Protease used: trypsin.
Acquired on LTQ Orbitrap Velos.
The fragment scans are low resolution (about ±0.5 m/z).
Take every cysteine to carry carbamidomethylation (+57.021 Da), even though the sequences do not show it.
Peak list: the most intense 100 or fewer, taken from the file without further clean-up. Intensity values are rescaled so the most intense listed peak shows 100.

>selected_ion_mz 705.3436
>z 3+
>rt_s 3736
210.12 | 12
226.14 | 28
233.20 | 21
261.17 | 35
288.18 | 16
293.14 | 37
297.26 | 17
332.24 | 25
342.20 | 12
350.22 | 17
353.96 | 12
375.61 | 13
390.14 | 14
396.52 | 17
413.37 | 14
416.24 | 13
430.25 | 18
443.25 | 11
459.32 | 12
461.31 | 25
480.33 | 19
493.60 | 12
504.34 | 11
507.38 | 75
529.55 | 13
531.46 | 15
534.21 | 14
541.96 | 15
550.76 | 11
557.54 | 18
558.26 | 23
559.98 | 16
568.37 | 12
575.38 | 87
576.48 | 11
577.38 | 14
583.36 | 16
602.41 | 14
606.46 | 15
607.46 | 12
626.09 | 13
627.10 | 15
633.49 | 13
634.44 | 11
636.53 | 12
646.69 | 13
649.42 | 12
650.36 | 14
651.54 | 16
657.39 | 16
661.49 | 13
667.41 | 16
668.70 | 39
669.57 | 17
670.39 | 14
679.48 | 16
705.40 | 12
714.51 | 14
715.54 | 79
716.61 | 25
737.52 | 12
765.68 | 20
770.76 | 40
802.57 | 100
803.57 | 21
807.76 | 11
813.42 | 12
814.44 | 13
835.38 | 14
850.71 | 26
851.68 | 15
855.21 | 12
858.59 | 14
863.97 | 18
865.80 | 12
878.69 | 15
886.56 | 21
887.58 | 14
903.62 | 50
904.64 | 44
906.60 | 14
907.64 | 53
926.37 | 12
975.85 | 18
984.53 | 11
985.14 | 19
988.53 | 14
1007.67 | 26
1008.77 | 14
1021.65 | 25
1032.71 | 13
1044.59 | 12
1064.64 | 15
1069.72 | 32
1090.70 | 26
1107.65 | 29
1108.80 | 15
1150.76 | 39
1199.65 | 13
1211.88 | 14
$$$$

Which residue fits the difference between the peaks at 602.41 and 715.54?
Gap: 113.13 | Match: leucine or isoleucine (L/I) | Residue mass: 113.08

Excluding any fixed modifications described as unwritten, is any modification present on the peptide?
No.

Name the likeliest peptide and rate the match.
GDKVMAIYEGFTVQNEANK, 99%

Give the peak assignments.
{"261.17": "y2", "332.24": "y3", "461.31": "y4", "575.38": "y5", "802.57": "y7", "903.62": "y8", "1107.65": "y10", "907.64": "y16 2+", "531.46": "b5", "602.41": "b6", "715.54": "b7", "1007.67": "b9", "504.34": "b9 2+", "1064.64": "b10", "606.46": "b11 2+", "770.76": "b14 2+", "984.53": "b18 2+", "576.48": "y5 isotope", "716.61": "b7 isotope", "803.57": "y7 isotope", "1008.77": "b9 isotope", "1108.80": "y10 isotope"}

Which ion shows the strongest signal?
At m/z 802.57: y7, corresponding to the last 7 residues (VQNEANK), charge 1+.

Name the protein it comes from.
Fibrinogen beta chain (JEQ12_007054, A0A836CUX2), residues 352 to 370; the same sequence is also encoded elsewhere (other genes: 1).